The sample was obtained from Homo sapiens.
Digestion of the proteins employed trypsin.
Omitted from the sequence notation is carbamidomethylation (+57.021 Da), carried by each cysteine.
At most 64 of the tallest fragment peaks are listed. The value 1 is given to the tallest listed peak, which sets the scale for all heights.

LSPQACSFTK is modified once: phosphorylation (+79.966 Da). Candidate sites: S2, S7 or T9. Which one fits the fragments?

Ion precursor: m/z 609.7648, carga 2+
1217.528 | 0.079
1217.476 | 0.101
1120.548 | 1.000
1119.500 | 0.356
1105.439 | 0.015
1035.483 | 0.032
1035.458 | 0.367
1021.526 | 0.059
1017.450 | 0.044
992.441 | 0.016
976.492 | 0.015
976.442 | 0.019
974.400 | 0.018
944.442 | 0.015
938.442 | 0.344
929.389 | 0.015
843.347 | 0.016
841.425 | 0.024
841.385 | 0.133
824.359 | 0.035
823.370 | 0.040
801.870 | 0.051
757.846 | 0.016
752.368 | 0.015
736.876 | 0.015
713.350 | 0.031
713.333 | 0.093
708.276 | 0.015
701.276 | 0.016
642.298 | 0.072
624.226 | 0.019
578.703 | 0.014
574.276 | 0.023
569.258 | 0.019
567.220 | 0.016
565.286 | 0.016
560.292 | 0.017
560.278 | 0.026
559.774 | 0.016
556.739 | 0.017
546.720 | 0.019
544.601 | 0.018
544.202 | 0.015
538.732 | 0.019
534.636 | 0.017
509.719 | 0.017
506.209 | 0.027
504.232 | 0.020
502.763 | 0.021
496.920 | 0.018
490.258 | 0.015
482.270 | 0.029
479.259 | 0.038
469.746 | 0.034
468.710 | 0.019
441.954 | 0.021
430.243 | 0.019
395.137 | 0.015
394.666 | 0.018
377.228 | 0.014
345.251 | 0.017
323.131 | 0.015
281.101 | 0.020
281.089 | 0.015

Putting the modification on S2 matches y6 at 713.333, y7 at 841.385 and y8 at 938.442; putting it on S7 does not. For y6 at 713.333, y7 at 841.385 and y8 at 938.442, S2 gives a match and placement on T9 gives none. Site = S2; peptide = LS[Phospho]PQACSFTK.

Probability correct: 99%
Annotated peaks: b2 281.089, int. CSF 395.137, b5-H3PO4 479.259, y4 482.270, y9-H3PO4^2 504.232, b4 506.209, y5 642.298, y6 713.333, y7-H2O 823.370, y7-NH3 824.359, y7 841.385, y8 938.442, y9 1105.439